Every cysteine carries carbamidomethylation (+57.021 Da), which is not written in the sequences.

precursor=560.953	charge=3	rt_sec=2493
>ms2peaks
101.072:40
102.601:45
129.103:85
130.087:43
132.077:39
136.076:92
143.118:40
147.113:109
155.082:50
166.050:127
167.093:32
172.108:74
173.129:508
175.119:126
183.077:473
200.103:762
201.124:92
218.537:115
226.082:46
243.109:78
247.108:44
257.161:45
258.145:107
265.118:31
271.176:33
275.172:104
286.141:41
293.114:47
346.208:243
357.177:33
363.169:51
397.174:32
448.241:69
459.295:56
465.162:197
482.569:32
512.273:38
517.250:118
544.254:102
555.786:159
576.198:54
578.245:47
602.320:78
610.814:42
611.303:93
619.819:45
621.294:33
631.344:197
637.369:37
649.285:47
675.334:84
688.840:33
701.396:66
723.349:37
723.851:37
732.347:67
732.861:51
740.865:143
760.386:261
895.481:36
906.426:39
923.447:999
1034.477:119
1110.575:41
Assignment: SINQQSGAHVELQRN 45%
Matched peaks: {"895.481": "y7", "448.241": "y7^2", "512.273": "y9^2", "1110.575": "y10", "555.786": "y10^2", "619.819": "y11^2", "740.865": "y13^2", "201.124": "b2", "923.447": "b9", "610.814": "y11-H2O^2", "611.303": "y11-NH3^2", "675.334": "y12-NH3^2", "732.347": "y13-NH3^2", "173.129": "a2", "101.072": "imm. Q"}

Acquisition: The sample comes from Homo sapiens. Experimental condition: material: CD4+ T helper cells (TH0 culture); treatment: UV crosslinking; extract: oligo-dT RNA interactome capture eluate, RNase treated. For digestion, trypsin was used. Tandem mass spectra were obtained on Q Exactive HF by means of HCD fragmentation.